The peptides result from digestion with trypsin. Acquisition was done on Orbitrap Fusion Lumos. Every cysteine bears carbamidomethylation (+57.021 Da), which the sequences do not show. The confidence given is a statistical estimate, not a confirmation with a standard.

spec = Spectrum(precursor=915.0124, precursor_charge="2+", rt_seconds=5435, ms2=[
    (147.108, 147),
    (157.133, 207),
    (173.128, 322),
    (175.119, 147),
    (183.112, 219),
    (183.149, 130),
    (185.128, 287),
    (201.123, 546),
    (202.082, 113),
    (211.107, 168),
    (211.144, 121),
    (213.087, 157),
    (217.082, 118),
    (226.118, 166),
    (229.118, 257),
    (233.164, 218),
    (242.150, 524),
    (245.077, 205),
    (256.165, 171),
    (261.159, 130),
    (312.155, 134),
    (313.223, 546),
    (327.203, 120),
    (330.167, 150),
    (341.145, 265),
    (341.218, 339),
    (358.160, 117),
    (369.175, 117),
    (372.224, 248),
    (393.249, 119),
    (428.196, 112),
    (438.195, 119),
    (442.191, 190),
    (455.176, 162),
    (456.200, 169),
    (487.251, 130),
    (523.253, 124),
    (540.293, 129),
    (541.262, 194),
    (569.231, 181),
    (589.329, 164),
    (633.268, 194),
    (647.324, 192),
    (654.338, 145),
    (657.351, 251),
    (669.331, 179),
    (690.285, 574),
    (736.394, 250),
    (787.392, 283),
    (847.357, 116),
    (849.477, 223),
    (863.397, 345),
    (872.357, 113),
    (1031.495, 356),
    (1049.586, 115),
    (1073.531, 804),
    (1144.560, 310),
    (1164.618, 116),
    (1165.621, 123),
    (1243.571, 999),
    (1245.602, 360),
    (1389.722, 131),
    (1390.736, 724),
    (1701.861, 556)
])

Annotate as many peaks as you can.
313.223 a4, 242.150 b3, 341.218 b4, 185.128 b2, 736.394 y6, 849.477 y7, 157.133 a2, 589.329 y5, 1389.722 y12, 1165.621 y10 13C, 1164.618 y10, 1049.586 y9

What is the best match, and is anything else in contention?
  AIGVVPQDTVLFNNTIK (confident)